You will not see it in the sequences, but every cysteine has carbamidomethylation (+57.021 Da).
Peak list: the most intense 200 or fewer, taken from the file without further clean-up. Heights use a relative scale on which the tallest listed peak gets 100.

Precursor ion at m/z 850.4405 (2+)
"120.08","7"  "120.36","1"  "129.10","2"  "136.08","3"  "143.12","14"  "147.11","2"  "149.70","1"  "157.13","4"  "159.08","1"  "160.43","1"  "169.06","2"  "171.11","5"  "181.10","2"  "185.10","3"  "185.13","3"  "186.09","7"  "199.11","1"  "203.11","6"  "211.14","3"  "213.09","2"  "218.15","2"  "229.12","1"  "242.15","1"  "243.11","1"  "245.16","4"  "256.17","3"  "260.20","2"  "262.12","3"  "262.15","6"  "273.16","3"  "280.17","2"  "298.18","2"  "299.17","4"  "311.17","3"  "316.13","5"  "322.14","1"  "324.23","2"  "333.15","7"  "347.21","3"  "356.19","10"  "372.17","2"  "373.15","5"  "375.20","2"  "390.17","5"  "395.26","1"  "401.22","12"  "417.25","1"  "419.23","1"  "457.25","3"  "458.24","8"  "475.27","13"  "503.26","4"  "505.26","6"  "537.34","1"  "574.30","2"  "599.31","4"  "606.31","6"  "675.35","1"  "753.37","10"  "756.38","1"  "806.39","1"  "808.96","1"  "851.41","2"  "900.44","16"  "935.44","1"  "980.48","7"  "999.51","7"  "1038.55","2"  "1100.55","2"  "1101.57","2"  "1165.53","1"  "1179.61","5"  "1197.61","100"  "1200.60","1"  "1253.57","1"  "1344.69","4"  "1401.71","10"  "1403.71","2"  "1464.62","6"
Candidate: GIQGFPTVFFTSAEAK - 0.99
PTMs: none | Elemental formula: C80H118N18O23 | Calculated mass: 1698.8617 Da | Mass error: +2.8 ppm | Backbone bonds with an ion: 11 of 15 | Measured neutral mass: 1698.866 Da
Peak assignments:
- y1, 147.11
- y2, 218.15
- y5, 505.26
- y6, 606.31
- y7, 753.37
- y8, 900.44
- y9, 999.51
- y11, 1197.61
- y11²⁺, 599.31
- y12, 1344.69
- y13, 1401.71
- b2, 171.11
- b3, 299.17
- b4, 356.19
- b5, 503.26
- y1-H2O, 129.10
- y11-H2O, 1179.61
- y14-H2O²⁺, 756.38
- a2, 143.12
- a5, 475.27
- int. SA, 159.08
- int. PT-H2O, 181.10
- int. QG, 186.09
- int. PT, 199.11
- int. IQ, 242.15
- int. PTV-H2O, 280.17
- int. PTV, 298.18
- int. QGF, 333.15
- imm. F, 120.08

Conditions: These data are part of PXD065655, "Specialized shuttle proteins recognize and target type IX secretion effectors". Sampled organism(s): Flavobacterium johnsoniae. Sample conditions: strain: CJ1827 (streptomycin-resistant derivative of ATCC 17061); material: cell lysate; medium: Casitone Yeast Extract (CYE); extract: anti-GFP co-immunoprecipitation after DSSO cross-linking. Peptides were produced with trypsin as the protease. Source instrument: Q Exactive Plus. Where isotope peaks gave a fragment's charge, it was converted to its singly charged m/z.